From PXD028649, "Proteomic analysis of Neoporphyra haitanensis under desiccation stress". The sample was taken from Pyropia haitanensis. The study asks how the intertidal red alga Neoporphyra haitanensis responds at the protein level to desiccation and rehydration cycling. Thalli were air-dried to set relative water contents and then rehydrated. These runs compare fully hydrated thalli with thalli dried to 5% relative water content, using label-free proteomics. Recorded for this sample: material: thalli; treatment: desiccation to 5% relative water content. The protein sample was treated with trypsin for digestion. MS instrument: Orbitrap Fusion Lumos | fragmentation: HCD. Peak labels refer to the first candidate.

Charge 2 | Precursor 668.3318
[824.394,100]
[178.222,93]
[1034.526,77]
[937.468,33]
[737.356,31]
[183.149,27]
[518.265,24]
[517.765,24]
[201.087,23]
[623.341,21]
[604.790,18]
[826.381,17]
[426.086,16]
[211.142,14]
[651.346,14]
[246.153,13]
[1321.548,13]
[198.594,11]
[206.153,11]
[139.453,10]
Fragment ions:
| m/z | ion |
|---|---|
| 183.15 | int PL-CO |
| 201.09 | b2 |
| 211.14 | int PL |
| 246.15 | y2 |
| 517.77 | y10++ |
| 518.27 | y10++ 13C |
| 737.36 | y7 |
| 824.39 | y8 |
| 937.47 | y9 |
| 1034.53 | y10 |
Sequence: EATPLSGSFAEAR, 99%
Modifications: none; Formula: C57H90N16O21; Theoretical neutral mass: 1334.6466 Da; Error: +1.8 ppm; Backbone bonds with an ion: 6 of 12; Protein: Uncharacterized protein (I4F81_012515, A0ACC3CIR3)